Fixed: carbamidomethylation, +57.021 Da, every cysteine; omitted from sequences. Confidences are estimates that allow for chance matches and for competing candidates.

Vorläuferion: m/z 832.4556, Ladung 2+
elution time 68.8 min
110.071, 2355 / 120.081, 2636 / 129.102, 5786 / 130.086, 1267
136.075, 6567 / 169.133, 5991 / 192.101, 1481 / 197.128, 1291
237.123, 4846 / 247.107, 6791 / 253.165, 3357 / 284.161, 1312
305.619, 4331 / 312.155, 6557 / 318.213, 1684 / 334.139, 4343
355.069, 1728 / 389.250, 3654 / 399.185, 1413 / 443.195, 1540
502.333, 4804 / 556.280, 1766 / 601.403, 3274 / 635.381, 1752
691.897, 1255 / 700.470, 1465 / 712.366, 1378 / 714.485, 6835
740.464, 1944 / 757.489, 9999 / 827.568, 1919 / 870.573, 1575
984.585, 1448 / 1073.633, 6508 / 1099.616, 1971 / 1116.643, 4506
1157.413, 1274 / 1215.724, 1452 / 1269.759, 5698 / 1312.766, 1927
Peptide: YTSPVDMLGVVLAK(carb)K
Match confidence: 90%
Other candidates: nothing close
Mods: carbamylation on K14 | Chemical formula: C75H126N18O22S | Error: -2.9 ppm | Intensity explained: 67% | Bond coverage: 9 of 14 | Protein: Nebulin (Neb, A0A571BF58) | Taxon: Mus musculus | Precursor neutral mass: 1662.897 Da | Stretches of unproven order: Y1-S3, P4-V5, D6-M7, K14-K15
Assignments: y(1)-18 (129.102) | y(1)-17 (130.086) | Imm-Y (136.075) | internal PV-28 (169.133) | internal PV (197.128) | a(2) (237.123) | b(2)-18 (247.107) | internal SPV (284.161) | internal PVD (312.155) | y(2) (318.213) | b(3)-18 (334.139) | y(3) (389.250) | internal SPVD (399.185) | internal PVDM (443.195) | y(4) (502.333) | internal PVDML (556.280) | y(5) (601.403) | y(6) (700.470) | y(7)-17 (740.464) | y(7) (757.489) | y(8) (870.573) | y(9)-17 (984.585) | y(10)-17 (1099.616) | y(10) (1116.643) | y(12) (1312.766)

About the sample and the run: Organism: Mus musculus. Protease for the digest: trypsin. The spectra were recorded on Q Exactive.